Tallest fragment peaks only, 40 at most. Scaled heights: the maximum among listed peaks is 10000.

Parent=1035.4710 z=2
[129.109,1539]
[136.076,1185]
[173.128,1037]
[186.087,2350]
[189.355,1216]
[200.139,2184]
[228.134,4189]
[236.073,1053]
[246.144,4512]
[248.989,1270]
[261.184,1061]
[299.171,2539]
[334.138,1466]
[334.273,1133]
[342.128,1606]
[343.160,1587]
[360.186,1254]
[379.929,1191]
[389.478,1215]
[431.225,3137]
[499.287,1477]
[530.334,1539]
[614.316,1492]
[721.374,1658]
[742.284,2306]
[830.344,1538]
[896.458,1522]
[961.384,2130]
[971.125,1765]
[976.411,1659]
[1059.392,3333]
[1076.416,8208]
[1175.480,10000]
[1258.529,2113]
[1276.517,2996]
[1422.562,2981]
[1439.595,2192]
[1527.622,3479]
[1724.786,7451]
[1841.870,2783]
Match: VDPDEGENGYVTYSIANLN, probability 90%
PTMs: none; Mass error: +2.4 ppm; Cleavages seen: 8 of 18; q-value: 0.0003; Protein: FAT atypical cadherin 1 (FAT1, A0A3Q1M5W5); Position in protein: 488-506; Measured neutral mass: 2068.927 Da; Order not fixed by the main ion series: V1-E7, N8-Y10, S14-I15, L18-N19
Ions assigned:
  246.144 y2
  360.186 y3
  431.225 y4
  742.284 b7
  1076.416 b10
  1175.480 b11
  1276.517 b12
  1439.595 b13
  228.134 y2-H2O
  343.160 y3-NH3
  614.316 y6-NH3
  1059.392 b10-NH3
  1258.529 b12-H2O
  1422.562 b13-NH3
  186.087 internal-AN
  299.171 internal-IAN
  342.128 internal-PDE
  136.076 imm. Y

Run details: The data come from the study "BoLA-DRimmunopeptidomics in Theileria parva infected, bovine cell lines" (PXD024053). Sample source (organism): Bos taurus. Immunopeptidomics of Theileria parva-infected bovine lymphocyte cell lines with defined BoLA genotypes, to identify parasite peptides presented by BoLA-I and BoLA-DR as candidate T-cell antigens. These runs hold BoLA-DR (ILA-21) eluted peptides from individual cell lines, split into pooled odd and even HPLC fractions. Proteolytic digestion was not part of the sample preparation.